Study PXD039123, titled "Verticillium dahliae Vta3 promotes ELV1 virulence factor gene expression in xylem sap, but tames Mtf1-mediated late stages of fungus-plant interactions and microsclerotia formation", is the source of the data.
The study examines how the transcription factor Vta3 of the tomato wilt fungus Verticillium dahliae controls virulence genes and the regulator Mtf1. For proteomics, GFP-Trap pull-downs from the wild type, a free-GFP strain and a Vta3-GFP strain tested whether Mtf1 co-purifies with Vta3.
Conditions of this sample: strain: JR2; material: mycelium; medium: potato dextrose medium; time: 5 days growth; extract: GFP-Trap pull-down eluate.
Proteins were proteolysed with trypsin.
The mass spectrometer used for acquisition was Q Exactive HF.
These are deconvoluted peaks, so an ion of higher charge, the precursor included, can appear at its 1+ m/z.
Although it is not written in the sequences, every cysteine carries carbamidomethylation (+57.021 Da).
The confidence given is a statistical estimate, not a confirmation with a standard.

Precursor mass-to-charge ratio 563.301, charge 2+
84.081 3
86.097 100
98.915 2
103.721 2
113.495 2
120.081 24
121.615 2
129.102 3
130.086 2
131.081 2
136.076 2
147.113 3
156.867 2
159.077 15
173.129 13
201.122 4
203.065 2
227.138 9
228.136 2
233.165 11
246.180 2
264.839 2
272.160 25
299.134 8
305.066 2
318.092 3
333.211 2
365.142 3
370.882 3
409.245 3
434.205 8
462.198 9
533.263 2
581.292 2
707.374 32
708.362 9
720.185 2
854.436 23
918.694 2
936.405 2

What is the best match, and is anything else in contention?
TGIFPSNYVK
Reliability: confident

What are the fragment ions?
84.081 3 immonium K-NH3
86.097 100 immonium L/I
98.915 2 unknown
103.721 2 unknown
113.495 2 unknown
120.081 24 immonium F
121.615 2 unknown
129.102 3 y1-H2O
130.086 2 y1-NH3
131.081 2 a2
136.076 2 immonium Y
147.113 3 y1
156.867 2 unknown
159.077 15 b2
173.129 13 unknown
201.122 4 unknown
203.065 2 unknown
227.138 9 unknown
228.136 2 unknown
233.165 11 unknown
246.180 2 y2
264.839 2 unknown
272.160 25 b3
299.134 8 internal-PSN
305.066 2 unknown
318.092 3 unknown
333.211 2 unknown
365.142 3 internal-SNY
370.882 3 unknown
409.245 3 y3
434.205 8 unknown
462.198 9 internal-PSNY
533.263 2 unknown
581.292 2 unknown
707.374 32 y6
708.362 9 unknown
720.185 2 unknown
854.436 23 y7
918.694 2 unknown
936.405 2 unknown